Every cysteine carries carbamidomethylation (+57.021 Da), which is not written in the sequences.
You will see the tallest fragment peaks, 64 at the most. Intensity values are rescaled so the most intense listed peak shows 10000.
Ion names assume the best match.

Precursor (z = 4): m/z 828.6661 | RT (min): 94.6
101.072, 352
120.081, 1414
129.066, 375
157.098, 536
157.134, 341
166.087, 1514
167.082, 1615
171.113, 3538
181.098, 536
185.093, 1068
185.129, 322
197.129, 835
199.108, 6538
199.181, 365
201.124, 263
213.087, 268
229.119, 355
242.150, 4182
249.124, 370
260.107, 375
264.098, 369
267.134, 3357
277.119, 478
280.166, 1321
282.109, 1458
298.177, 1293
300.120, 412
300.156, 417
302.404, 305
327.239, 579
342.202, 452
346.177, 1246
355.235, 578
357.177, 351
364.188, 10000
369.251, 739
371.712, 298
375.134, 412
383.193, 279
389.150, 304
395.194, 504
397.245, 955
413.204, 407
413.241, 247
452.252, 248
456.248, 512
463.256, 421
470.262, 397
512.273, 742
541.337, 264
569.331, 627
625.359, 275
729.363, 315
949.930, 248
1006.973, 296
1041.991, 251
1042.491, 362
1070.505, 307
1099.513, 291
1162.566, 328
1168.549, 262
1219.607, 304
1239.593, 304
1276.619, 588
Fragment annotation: {"166.087": "y1 +F", "267.134": "y2 +T", "364.188": "y3 +P", "463.256": "y4 +V", "129.066": "b2 +GA", "242.150": "b3 +L", "355.235": "b4 +L", "470.262": "b5 +D", "569.331": "b6 +V", "729.363": "b7 +C", "1070.505": "b19++", "1162.566": "b21++ +LA", "1276.619": "b23++ +LD", "249.124": "y2-H2O", "346.177": "y3-H2O", "452.252": "b5-H2O", "101.072": "a2", "327.239": "a4", "541.337": "a6", "157.098": "int(VG)", "157.134": "int(AL-CO)", "167.082": "int(PS-H2O)", "171.113": "int(PT-CO)", "181.098": "int(PT-H2O)", "185.093": "int(PS)", "185.129": "int(AL)", "197.129": "int(VP)", "199.108": "int(PT)", "201.124": "int(SL)", "213.087": "int(DP)", "229.119": "int(LD)", "260.107": "int(VC)", "280.166": "int(PSL-H2O)", "282.109": "int(DPS-H2O)", "298.177": "int(PSL)", "300.120": "int(DPS)", "300.156": "int(ALD)", "342.202": "int(LLD)", "357.177": "int(VEQ)", "375.134": "int(DVC)", "389.150": "int(CVE)", "397.245": "int(PSLV)", "413.204": "int(LDPS)", "413.241": "int(ALLD)", "120.081": "imm F"}
Proposed sequence: GALLDVCVEQGK(+114.04)SCHSVGQLALDPSLVPTF (prob. 0.90)
Chemical formula: C143H231N39O47S2
Precursor error: +0.8 ppm
Intensity explained: 88%
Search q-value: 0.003
Source protein: DNA damage-inducible transcript 4 protein (DDIT4, Q9NX09)
Position in protein: 144-173
Precursor neutral mass: 3310.635 Da

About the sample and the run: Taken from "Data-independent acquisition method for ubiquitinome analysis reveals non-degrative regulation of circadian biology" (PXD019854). Sample organism: Homo sapiens. Recorded for this sample: strain: U2OS; material: cells; treatment: MG132 (proteasome inhibitor); dose: 10 µM; time: 4 h; medium: DMEM with 10% fetal bovine serum; extract: diGly (K-ε-GG) antibody enrichment; fraction: pool P2. enzyme=trypsin. How were the spectra acquired? On Q Exactive, using HCD.